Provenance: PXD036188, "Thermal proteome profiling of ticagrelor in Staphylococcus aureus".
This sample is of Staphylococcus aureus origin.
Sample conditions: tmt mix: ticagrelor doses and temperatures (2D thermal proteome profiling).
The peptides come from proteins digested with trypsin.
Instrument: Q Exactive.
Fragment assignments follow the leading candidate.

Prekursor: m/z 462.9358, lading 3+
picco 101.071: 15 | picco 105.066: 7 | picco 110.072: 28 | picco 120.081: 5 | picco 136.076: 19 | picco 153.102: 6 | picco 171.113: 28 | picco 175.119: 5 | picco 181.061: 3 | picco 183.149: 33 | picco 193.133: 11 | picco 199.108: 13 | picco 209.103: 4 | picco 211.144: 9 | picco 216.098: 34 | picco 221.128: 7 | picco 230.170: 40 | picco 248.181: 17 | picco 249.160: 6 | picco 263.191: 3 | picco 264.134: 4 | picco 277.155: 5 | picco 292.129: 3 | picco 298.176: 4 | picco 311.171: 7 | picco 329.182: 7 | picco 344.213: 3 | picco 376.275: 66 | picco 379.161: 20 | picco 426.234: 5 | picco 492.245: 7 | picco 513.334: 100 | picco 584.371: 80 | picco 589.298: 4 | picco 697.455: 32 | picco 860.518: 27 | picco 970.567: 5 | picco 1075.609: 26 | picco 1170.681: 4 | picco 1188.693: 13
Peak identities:
* 101.07 = Q immonium
* 110.07 = H immonium
* 136.08 = Y immonium
* 171.11 = a2
* 183.15 = PL-CO internal
* 199.11 = b2
* 209.10 = AH internal
* 211.14 = PL internal
* 216.10 = SQ internal
* 230.17 = tag ion
* 249.16 = YL-CO internal
* 264.13 = QY-CO internal
* 277.16 = YL internal
* 292.13 = QY internal
* 298.18 = PLS internal
* 311.17 = LSQ-H2O internal
* 329.18 = LSQ internal
* 376.28 = y1
* 379.16 = SQY internal
* 426.23 = PLSQ internal
* 492.25 = LSQY internal
* 513.33 = y2
* 584.37 = y3
* 589.30 = PLSQY internal
* 697.46 = y4
* 860.52 = y5
* 1075.61 = y7
* 1170.68 = y8-H2O
* 1188.69 = y8
Proposed peptide: TPLSQYLAHK(+229.16) - high
Modified residues: a TMT 6/10/11-plex tag on K10 | Calculated monoisotopic mass: 1385.7870 Da | Error: -1.0 ppm | Matched intensity: 90% | Measured neutral mass: 1385.786 Da | Residues whose order the peaks leave open: T1-P2, S4-Q5